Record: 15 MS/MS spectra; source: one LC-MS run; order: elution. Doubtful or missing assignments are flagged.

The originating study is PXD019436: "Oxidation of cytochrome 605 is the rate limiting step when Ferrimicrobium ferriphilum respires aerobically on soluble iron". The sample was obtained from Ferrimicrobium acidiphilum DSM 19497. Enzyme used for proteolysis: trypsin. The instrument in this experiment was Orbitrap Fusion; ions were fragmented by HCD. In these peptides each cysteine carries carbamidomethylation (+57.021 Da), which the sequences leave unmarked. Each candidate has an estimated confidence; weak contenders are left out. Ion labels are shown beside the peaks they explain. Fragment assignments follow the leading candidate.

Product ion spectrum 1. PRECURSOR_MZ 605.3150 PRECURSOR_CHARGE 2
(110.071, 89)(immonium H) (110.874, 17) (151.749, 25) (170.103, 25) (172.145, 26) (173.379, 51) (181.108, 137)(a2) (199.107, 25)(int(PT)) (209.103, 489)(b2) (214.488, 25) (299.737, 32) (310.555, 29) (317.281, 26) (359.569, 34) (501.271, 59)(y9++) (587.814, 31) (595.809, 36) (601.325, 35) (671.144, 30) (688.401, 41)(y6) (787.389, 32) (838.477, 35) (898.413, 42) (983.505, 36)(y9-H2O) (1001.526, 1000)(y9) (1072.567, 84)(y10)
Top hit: HAPTDQ(+0.98)ASLLR
Probability: 55%
Measured neutral mass: 1208.615 Da

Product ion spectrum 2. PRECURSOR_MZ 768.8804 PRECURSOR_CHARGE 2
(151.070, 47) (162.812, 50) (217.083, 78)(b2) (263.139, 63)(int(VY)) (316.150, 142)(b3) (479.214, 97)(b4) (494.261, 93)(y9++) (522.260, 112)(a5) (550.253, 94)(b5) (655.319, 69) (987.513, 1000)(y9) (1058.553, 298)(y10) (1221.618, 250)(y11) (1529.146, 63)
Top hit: TDVYAPNSTDVINK
Probability: 90%
Mods: none; Precursor mass error: -0.3 ppm; Matched intensity: 91%; Cleavages seen: 4 of 13; Measured neutral mass: 1535.746 Da; Termini: one end was not made by the enzyme

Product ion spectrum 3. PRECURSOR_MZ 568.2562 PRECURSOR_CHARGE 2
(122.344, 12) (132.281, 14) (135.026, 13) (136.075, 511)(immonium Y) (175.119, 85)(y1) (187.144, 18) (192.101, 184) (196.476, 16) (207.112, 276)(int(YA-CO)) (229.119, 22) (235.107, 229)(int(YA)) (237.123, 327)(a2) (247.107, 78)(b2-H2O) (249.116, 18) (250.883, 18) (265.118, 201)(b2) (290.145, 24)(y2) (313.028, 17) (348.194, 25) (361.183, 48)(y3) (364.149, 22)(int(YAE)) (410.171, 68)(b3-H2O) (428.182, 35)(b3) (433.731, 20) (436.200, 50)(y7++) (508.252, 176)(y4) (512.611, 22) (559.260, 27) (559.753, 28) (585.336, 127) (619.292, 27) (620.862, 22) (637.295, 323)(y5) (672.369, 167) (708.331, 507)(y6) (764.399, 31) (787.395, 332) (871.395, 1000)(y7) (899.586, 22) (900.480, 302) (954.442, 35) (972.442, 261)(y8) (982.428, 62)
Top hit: YTYAEFAN(+0.98)R
Probability: 99%
Mods: deamidation on N8; Precursor mass error: -0.3 ppm; Matched intensity: 73%; Cleavages seen: 8 of 8; Measured neutral mass: 1134.498 Da

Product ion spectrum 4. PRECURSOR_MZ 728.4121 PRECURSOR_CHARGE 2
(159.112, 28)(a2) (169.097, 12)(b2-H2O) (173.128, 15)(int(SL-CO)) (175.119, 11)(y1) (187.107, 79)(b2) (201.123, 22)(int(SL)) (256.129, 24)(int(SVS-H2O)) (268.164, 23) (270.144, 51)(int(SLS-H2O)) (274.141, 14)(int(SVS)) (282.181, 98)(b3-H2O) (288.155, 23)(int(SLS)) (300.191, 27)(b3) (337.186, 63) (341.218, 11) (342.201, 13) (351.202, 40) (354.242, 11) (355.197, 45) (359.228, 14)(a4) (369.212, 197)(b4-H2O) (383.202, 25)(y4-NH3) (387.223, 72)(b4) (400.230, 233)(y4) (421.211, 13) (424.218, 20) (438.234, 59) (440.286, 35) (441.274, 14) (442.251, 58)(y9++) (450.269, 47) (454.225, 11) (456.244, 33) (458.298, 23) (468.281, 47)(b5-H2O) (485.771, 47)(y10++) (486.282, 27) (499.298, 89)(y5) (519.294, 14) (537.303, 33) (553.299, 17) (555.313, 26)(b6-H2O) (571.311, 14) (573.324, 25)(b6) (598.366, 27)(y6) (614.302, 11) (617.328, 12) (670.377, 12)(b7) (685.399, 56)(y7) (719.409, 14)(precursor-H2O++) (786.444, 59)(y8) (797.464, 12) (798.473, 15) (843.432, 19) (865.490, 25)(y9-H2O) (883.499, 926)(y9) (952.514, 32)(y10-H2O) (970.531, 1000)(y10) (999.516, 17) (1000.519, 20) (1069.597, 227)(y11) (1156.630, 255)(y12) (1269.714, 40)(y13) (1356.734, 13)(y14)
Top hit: VSLSVSPTSVVPGAR
Probability: 99%
Mods: none; Precursor mass error: +0.2 ppm; Matched intensity: 85%; Cleavages seen: 12 of 14; Measured neutral mass: 1454.810 Da; Termini: one end was not made by the enzyme

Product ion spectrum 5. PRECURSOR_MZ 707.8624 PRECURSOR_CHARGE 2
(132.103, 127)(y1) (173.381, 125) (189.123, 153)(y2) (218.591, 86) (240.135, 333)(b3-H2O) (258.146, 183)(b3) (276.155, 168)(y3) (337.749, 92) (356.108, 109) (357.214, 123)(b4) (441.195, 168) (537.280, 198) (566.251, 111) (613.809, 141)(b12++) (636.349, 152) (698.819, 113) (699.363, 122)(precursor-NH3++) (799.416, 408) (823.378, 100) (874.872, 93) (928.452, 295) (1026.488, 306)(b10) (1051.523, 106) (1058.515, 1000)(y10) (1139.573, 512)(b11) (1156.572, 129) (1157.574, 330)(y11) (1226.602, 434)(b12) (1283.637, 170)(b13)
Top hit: GSLVGERPDDLSGL
Probability: 90%
Mods: none; Precursor mass error: +0.2 ppm; Matched intensity: 64%; Cleavages seen: 6 of 13; Measured neutral mass: 1413.710 Da; Termini: one end was not made by the enzyme

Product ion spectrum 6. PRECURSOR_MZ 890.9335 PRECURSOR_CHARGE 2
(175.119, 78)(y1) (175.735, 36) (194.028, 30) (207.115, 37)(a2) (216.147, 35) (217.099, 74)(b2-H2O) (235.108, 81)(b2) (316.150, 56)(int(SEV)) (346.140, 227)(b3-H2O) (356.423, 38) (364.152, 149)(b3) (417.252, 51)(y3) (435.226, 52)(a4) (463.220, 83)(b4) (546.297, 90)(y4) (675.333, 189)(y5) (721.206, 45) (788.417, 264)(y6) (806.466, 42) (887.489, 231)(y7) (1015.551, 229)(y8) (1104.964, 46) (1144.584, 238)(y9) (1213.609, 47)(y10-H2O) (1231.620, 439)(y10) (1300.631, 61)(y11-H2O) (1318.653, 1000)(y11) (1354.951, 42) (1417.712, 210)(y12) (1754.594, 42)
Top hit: FSEVSSQ(+0.98)QVLEELER
Probability: 98%
Mods: deamidation on Q7; Precursor mass error: -0.1 ppm; Matched intensity: 92%; Cleavages seen: 12 of 14; Measured neutral mass: 1779.852 Da

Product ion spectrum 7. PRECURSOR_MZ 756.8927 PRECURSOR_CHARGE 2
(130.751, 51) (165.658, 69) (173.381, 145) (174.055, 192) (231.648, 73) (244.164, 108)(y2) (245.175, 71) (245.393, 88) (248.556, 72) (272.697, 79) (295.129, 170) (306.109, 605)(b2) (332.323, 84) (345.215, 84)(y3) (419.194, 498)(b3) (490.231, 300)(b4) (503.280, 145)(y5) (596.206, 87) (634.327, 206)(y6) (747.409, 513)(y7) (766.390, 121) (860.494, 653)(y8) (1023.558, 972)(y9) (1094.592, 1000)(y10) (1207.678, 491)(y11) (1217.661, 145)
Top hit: SW(+31.99)LAYLLMGTTPK
Probability: 90%
Mods: dioxidation on W2; Precursor mass error: +1.0 ppm; Matched intensity: 79%; Cleavages seen: 9 of 12; Measured neutral mass: 1511.771 Da

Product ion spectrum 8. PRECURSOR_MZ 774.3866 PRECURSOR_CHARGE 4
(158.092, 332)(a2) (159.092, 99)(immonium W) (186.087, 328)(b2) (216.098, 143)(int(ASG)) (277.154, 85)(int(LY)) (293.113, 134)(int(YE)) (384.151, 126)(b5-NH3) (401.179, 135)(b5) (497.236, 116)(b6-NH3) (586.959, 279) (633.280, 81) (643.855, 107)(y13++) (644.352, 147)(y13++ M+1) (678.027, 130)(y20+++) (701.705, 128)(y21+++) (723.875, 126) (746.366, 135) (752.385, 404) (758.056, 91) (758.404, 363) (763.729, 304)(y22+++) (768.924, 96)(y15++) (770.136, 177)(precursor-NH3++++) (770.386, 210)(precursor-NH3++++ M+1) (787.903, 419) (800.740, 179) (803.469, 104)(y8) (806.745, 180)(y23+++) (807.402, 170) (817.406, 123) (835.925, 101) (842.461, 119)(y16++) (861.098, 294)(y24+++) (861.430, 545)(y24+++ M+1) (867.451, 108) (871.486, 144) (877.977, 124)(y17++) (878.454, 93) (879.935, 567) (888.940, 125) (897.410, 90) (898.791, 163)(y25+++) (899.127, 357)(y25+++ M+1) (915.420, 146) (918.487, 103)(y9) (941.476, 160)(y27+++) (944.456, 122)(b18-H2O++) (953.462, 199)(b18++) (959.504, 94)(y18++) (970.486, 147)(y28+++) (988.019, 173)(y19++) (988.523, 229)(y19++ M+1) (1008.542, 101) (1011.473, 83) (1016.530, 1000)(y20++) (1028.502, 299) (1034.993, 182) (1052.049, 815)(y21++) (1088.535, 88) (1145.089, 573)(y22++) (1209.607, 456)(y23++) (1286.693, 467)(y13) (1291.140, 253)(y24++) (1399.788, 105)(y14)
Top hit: NASGALYEWAGGYAFHLPTVADAGKIEASK
Probability: 99%
Mods: none; Precursor mass error: -0.7 ppm; Matched intensity: 68%; Cleavages seen: 18 of 29; Measured neutral mass: 3093.517 Da; Termini: one end was not made by the enzyme

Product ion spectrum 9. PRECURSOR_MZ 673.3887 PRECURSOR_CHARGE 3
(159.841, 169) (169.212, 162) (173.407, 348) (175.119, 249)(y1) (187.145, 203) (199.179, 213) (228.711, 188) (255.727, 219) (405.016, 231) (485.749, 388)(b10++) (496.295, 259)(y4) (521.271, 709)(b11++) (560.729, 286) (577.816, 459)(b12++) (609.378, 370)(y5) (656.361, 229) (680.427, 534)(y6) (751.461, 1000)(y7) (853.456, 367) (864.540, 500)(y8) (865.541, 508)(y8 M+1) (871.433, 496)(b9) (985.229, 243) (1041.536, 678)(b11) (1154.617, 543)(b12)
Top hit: RAAEAGVTDVALIAALALHR
Probability: 90%
Mods: none; Precursor mass error: +0.5 ppm; Matched intensity: 70%; Cleavages seen: 9 of 19; Measured neutral mass: 2017.144 Da; Termini: one end was not made by the enzyme

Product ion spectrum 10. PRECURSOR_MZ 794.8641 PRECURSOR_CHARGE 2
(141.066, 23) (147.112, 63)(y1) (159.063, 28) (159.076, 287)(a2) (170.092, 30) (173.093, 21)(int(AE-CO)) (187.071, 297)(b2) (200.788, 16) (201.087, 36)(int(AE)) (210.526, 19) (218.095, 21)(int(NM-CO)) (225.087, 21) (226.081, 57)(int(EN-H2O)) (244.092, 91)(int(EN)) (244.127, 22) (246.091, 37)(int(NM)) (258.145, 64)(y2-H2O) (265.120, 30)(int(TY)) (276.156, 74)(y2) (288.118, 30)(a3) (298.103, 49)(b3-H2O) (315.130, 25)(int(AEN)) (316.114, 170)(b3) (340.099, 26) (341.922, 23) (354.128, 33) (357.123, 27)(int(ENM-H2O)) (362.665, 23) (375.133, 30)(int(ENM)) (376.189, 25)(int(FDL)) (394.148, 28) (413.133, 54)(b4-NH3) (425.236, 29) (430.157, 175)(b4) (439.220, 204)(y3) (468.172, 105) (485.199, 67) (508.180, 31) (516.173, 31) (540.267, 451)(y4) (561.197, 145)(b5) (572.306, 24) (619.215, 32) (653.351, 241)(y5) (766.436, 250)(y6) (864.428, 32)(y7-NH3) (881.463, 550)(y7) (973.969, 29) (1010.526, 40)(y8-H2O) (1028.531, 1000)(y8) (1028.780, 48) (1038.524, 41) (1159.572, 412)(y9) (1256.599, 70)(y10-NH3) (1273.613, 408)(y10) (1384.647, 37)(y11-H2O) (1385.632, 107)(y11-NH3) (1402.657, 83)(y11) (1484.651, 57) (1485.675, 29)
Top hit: DAENMFDLLTYEK
Probability: 99%
Mods: none; Precursor mass error: +0.6 ppm; Matched intensity: 88%; Cleavages seen: 11 of 12; Measured neutral mass: 1587.714 Da; Termini: one end was not made by the enzyme

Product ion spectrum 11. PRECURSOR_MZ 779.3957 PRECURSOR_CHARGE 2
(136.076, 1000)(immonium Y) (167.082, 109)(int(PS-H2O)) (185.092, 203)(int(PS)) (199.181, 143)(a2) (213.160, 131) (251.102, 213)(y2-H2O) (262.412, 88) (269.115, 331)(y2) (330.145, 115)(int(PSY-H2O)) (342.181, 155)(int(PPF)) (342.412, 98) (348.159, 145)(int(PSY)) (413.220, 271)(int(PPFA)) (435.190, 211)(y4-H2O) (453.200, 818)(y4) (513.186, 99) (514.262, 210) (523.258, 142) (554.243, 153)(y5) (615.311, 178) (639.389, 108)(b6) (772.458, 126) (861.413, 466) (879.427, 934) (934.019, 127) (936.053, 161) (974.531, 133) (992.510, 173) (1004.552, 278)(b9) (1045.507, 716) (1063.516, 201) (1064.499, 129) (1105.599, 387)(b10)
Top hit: LLPPFATTYTPSYS
Probability: 90%
Mods: none; Precursor mass error: +0.4 ppm; Matched intensity: 53%; Cleavages seen: 4 of 13; Measured neutral mass: 1556.777 Da; Termini: one end was not made by the enzyme

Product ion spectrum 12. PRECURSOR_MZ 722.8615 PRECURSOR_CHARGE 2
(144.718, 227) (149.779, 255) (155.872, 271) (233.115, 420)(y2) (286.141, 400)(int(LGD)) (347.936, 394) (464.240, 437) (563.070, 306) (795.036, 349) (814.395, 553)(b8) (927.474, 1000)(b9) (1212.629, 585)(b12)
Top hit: IAGSELQN(+0.98)LLGDVD
Probability: 30%
Lower-ranked matches: IAGSELQ(+0.98)NLLGDVD, probability 25%
Measured neutral mass: 1443.708 Da

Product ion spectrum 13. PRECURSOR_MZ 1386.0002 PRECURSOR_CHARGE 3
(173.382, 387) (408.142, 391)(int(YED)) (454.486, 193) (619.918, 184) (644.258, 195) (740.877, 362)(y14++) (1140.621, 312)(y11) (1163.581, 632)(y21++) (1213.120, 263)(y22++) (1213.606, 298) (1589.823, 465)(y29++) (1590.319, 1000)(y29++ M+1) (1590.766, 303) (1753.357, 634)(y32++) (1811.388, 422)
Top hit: EIYEDPDDPDESVLLVANDRFELPGWPSNTPIADLGR selected as M+1
Probability: 60%
Measured neutral mass: 4154.979 Da (M+1 peak)

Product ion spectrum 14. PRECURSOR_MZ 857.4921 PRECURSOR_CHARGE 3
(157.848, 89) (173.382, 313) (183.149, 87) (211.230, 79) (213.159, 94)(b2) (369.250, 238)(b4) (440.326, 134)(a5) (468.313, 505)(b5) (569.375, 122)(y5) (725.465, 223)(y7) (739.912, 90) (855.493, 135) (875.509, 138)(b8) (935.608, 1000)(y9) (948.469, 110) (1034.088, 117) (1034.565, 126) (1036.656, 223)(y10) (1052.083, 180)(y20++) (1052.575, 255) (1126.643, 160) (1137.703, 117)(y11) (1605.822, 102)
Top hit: VIVGVPYFPSSSSITTPLGVAPILR
Probability: 90%
Mods: none; Precursor mass error: +1.0 ppm; Matched intensity: 64%; Cleavages seen: 9 of 24; Measured neutral mass: 2569.454 Da; Termini: one end was not made by the enzyme

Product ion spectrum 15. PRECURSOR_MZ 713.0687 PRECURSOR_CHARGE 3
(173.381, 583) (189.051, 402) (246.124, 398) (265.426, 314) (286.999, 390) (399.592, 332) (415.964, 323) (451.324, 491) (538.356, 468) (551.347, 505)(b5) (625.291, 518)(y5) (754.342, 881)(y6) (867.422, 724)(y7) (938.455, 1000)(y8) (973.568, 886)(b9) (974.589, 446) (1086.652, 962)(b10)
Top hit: LPQVLPLPDLIAIQ(+0.98)TDSFR
Probability: 90%
Mods: deamidation on Q14; Precursor mass error: +0.6 ppm; Matched intensity: 57%; Cleavages seen: 7 of 18; Measured neutral mass: 2136.184 Da